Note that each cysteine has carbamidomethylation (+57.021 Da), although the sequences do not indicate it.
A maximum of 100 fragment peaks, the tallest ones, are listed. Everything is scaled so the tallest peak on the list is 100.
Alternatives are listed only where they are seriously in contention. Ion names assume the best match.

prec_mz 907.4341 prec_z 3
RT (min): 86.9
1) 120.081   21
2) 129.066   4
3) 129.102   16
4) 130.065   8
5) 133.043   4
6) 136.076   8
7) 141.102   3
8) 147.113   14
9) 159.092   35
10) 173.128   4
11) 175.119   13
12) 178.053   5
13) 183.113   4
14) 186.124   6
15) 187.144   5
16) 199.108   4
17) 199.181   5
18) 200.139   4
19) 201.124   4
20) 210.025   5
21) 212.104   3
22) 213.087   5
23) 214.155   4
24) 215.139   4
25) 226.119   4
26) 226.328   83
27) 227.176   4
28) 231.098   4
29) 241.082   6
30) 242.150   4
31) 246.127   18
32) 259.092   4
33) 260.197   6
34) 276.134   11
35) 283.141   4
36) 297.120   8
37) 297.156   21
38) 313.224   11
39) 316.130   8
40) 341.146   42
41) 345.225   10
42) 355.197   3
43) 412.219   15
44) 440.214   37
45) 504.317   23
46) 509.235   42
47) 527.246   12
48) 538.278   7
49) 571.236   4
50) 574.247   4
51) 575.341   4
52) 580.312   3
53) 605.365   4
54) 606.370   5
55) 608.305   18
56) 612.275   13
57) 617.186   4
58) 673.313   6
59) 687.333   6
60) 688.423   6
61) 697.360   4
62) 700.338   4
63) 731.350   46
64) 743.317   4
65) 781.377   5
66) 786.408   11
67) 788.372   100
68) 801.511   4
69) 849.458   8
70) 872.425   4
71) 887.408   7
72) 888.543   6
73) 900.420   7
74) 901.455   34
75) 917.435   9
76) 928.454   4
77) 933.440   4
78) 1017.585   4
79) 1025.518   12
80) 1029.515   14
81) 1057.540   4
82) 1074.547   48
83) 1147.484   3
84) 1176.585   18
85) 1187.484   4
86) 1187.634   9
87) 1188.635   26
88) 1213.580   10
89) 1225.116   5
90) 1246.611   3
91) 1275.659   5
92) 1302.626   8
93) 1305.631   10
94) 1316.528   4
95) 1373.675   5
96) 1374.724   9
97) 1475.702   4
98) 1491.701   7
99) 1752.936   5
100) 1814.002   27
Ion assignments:
immonium F: 120.08
immonium C(cam): 133.04
immonium W: 159.09
y1: 175.12
a2: 187.14
b2: 215.14
int(PAQ): 297.16
y3: 345.23
b4-H2O: 355.20
int(PAQWE): 612.28
b7: 687.33
y6: 731.35
b8: 786.41
y7: 788.37
y8: 901.46
b9: 933.44
y9: 1029.52
y10: 1176.59
y11: 1305.63
y12: 1491.70
Top candidate: ITGTNAEVM[Oxidation]PAQWEFQIGPCEGIR, probability 0.99
Modifications: oxidation on M9
Chemical formula: C118H182N32O38S2
Error: +2.6 ppm
Matched intensity: 33%
Bonds covered: 13 of 23
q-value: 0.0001
Organism: Rattus norvegicus
Precursor neutral mass: 2719.280 Da
Residues whose order the peaks leave open: I1-T2, G3-E7, P10-Q12, P19-E21, G22-I23

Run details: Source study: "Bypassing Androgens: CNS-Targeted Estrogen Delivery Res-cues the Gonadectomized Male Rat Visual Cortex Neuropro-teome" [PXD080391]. Species sampled: Rattus norvegicus. Recorded for this sample: strain: Brown Norway; material: visual cortex. Digestion of the proteins employed trypsin. MS used: Orbitrap Exploris 480.